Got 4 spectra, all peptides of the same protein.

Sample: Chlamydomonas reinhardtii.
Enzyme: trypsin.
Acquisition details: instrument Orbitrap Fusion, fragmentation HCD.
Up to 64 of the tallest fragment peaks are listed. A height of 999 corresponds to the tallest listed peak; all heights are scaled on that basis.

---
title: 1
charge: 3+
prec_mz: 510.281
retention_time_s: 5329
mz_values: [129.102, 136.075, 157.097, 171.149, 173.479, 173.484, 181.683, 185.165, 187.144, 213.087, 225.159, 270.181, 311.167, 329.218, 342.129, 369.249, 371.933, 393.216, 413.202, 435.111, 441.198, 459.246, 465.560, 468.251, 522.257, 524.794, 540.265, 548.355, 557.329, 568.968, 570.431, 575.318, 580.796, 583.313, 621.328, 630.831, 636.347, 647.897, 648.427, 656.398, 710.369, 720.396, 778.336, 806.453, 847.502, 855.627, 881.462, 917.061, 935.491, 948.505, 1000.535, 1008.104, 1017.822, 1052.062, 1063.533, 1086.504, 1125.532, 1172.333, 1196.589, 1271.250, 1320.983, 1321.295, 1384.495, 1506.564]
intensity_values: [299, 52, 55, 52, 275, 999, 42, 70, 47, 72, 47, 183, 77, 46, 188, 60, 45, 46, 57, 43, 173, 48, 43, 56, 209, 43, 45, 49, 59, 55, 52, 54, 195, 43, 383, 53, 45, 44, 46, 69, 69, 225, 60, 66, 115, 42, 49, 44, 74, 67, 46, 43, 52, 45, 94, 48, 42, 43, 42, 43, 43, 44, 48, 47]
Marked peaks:
393.216	y3 +M[+15.9949]VK
522.257	y4 +E
621.328	y5 +V
311.167	y5^2+
720.396	y6 +V
948.505	y8 +EV
1063.533	y9 +D
580.796	y10^2+ +P
157.097	b2 +GV
270.181	b3 +L
369.249	b4 +V
710.369	b7 +PDE
329.218	y3-64
557.329	y5-64
656.398	y6-64
129.102	a2
342.129	internal-PDE
441.198	internal-VPDE
540.265	internal-PDEVV
Peptide: GVLVPDEVVVEM[+15.9949]VK
Certainty: 99%
Further peaks fit a co-eluting peptide: NENKEYLTIEGLDAFRK, 4+, precursor 510.77. Ions: y5 636.347, b6 778.336, y7 806.453, y8 935.491

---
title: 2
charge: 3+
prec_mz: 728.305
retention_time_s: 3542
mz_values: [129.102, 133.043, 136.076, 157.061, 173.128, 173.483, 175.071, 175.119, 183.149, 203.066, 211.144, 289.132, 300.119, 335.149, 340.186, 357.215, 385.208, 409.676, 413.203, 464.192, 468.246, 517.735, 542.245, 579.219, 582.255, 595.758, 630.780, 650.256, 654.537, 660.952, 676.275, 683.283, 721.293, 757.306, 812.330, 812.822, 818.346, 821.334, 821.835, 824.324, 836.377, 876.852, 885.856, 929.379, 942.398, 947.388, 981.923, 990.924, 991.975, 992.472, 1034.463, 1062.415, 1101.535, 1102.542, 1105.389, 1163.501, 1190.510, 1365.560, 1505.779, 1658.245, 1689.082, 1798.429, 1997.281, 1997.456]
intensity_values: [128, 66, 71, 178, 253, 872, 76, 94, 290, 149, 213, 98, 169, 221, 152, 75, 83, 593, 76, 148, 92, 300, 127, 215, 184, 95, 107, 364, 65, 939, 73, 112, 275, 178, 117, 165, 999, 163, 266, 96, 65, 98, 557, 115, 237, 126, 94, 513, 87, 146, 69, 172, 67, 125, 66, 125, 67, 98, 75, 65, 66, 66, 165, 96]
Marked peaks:
175.119	y1 +R
335.149	y2 +C[+57.0215]
464.192	y3 +E
579.219	y4 +D
650.256	y5 +A
721.293	y6 +A
818.346	y7 +P
409.676	y7^2+
947.388	y8 +E
1062.415	y9 +D
1190.510	y10 +K
595.758	y10^2+
757.306	y12^2+ +YC[+57.0215]
821.334	y13^2+ +Q
885.856	y14^2+ +E
942.398	y15^2+ +L
990.924	y16^2+ +P
660.952	y16^3+
203.066	b2 +SD
300.119	b3 +P
413.203	b4 +L
542.245	b5 +E
1365.560	b11
683.283	b11^2+
929.379	y8-18
812.330	y13-18^2+
812.822	y13-17^2+
876.852	y14-18^2+
981.923	y16-18^2+
175.071	a2
385.208	a4
183.149	internal-PL-28
211.144	internal-PL
289.132	internal-C[+57.0215]K
340.186	internal-PLE
468.246	internal-PLEQ
133.043	immonium C(cam)
136.076	immonium Y
821.835	y13^2+ iso1
Peptide: SDPLEQYC[+57.0215]KDEPAADEC[+57.0215]R
Certainty: 99%

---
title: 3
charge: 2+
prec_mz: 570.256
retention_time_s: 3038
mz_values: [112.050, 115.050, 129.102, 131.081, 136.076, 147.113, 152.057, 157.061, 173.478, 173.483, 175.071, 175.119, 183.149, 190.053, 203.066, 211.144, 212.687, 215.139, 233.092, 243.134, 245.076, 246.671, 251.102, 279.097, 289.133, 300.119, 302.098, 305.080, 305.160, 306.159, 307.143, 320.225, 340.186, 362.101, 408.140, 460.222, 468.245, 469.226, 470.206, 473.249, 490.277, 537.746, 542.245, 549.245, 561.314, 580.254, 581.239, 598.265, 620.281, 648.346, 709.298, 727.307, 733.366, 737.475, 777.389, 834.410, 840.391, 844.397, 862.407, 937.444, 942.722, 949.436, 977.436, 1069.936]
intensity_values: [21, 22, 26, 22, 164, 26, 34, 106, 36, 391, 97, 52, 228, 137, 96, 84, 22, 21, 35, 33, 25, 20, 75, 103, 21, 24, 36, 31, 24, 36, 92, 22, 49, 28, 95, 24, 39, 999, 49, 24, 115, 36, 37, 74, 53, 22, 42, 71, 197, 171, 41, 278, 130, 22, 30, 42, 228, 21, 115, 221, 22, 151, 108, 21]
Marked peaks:
147.113	y1 +K
307.143	y2 +C[+57.0215]
470.206	y3 +Y
598.265	y4 +Q
727.307	y5 +E
840.391	y6 +L
937.444	y7 +P
469.226	y7^2+
203.066	b2 +SD
300.119	b3 +P
542.245	b5 +LE
129.102	y1-18
289.133	y2-18
580.254	y4-18
581.239	y4-17
709.298	y5-18
460.222	y7-18^2+
175.071	a2
183.149	internal-PL-28
211.144	internal-PL
215.139	internal-LE-28
243.134	internal-LE
340.186	internal-PLE
468.245	internal-PLEQ
136.076	immonium Y
Peptide: SDPLEQYC[+57.0215]K
Certainty: 99%
Further peaks fit a co-eluting peptide: YDEIANEMR, 2+, precursor 570.75. Ions: y1 175.119, b2 279.097, y2 306.159, b3 408.140, y4 549.245, y5 620.281, y6 733.366, y7 862.407, y8 977.436

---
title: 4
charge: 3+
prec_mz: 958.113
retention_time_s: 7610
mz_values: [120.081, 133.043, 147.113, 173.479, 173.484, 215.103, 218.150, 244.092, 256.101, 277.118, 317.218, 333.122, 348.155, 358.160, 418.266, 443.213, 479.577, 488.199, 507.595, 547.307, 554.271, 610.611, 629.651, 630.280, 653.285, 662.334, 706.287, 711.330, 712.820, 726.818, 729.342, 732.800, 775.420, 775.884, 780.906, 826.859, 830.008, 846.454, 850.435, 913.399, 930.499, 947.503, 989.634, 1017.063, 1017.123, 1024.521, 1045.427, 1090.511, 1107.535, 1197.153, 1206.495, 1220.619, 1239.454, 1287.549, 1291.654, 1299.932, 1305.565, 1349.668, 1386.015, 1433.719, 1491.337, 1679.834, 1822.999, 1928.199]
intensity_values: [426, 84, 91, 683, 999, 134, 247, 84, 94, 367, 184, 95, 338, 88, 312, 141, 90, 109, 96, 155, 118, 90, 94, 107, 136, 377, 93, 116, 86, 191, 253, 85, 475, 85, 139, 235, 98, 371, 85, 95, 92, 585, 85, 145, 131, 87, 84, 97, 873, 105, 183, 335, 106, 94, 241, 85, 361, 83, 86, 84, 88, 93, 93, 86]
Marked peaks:
147.113	y1 +K
218.150	y2 +A
317.218	y3 +V
418.266	y4 +T
547.307	y5 +E
662.334	y6 +D
775.420	y7 +L
846.454	y8 +A
947.503	y9 +T
1107.535	y10 +C[+57.0215]
554.271	y10^2+
1220.619	y11 +I
1291.654	y12 +A
215.103	b2 +VD
443.213	b4 +ID
729.342	b7 +GTQ
1206.495	b11
1305.565	b12 +V
1090.511	y10-17
711.330	b7-18
1287.549	b12-18
244.092	internal-QD
277.118	internal-FE
333.122	internal-C[+57.0215]TA
348.155	internal-FEA
358.160	internal-LDE
120.081	immonium F
133.043	immonium C(cam)
Peptide: VDIDGTQSM[+15.9949]QDVFEAIC[+57.0215]TALDETVAK
Certainty: 99%

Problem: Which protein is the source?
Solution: adenylate kinase (CHLRE_12g494850v5, A8JDN2).

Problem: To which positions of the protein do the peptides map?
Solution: GVLVPDEVVVEMVK (90-103), VDIDGTQSMQDVFEAICTALDETVAK (217-242), SDPLEQYCK (243-251), SDPLEQYCKDEPAADECR (243-260).

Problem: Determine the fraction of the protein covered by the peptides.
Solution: 58 out of 264 residues (22%).